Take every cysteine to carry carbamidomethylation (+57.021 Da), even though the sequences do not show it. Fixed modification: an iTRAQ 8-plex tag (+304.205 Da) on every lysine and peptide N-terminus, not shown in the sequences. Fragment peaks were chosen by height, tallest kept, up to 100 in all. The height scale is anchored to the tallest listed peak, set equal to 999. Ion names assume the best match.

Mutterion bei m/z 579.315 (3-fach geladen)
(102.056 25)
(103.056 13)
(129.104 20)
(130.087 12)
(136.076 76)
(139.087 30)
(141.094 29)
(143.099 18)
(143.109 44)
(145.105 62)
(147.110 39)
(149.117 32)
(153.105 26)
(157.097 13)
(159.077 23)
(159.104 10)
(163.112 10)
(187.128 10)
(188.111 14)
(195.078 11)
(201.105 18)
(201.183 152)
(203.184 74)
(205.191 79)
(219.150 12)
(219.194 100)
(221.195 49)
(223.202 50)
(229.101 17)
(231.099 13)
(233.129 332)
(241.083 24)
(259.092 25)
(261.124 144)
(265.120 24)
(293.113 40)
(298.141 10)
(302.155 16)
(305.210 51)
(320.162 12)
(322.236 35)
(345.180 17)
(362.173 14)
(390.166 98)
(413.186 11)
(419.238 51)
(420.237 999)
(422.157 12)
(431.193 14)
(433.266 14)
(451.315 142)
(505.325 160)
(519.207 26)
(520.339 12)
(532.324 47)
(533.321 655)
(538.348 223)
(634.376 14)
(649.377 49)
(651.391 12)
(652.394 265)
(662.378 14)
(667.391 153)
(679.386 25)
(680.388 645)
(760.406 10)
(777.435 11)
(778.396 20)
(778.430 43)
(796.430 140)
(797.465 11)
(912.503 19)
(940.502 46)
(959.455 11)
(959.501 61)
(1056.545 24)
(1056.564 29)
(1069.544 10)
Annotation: 451.315 y1 +K, 538.348 y2 +S, 667.391 y3 +E, 796.430 y4 +E, 959.501 y5 +Y, 1056.545 y6 +P, 420.237 b1 +D, 533.321 b2 +L, 680.388 b3 +F, 777.435 b4 +P, 940.502 b5 +Y, 1069.544 b6 +E, 520.339 y2-18, 649.377 y3-18, 662.378 b3-18, 505.325 a2, 652.394 a3, 912.503 a5, 233.129 internal PY-28, 241.083 internal EE-18, 259.092 internal EE, 261.124 internal PY, 293.113 internal YE, 390.166 internal PYE, 519.207 internal PYEE, 136.076 imm(Y), 305.210 cleaved tag
First choice: DLFPYEESK [confident, 99%]
PTMs: only the fixed ones
Elemental formula: C66[13C]14H122N16[15N]2O24
Matched intensity: 75%
Protein match: PWWP domain-containing protein (HDGF, A0ABI7X5Q9)
Location: 105-113
Taxon: Felis catus
Neutral mass: 1734.923 Da

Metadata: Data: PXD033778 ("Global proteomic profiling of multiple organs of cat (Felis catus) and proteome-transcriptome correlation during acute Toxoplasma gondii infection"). Organism(s): Felis catus. Recorded for this sample: time: 7 days post-infection. Protein cleavage by trypsin. The instrument used was TripleTOF 5600.